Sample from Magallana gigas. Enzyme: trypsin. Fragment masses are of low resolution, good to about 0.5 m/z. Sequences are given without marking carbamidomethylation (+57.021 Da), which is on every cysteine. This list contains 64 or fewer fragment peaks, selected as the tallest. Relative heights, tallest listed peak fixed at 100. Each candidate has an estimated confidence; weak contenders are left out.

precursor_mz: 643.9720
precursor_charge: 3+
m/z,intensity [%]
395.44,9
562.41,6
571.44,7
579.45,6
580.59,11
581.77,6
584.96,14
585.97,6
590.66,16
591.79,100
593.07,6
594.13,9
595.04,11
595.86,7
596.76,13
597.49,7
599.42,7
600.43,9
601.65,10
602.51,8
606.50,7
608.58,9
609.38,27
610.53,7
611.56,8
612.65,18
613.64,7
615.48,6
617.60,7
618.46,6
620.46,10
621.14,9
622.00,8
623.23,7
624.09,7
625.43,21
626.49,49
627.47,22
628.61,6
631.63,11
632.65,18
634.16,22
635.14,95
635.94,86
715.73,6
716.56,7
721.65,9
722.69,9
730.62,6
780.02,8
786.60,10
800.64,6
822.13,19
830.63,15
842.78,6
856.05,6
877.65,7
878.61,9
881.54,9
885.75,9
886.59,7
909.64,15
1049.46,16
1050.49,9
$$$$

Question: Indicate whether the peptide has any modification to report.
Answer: No modification to report.

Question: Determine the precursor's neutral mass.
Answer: It is 1928.894 Da, since (m/z − 1.00728) × 3 gives that value.

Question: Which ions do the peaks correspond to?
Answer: y(6)++ 395.44; y(9)++ +RQE 601.65; y(11)++ +QE 730.62; y(13)++ +AE 830.63; y(14)+++ +Q 596.76; y(15)+++ +A 620.46; b(6)+ 599.42; b(14)++ 842.78; b(15)++ +A 878.61

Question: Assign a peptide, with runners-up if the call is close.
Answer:
  AAQAEQERQEEEERAR (high)

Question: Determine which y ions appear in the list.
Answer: y6, y9, y11, y13, y14 and y15.

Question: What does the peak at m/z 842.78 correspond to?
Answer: m/z 842.78 is identified as b(14)++, representing the first 14 residues (AAQAEQERQEEEER), charge 2+.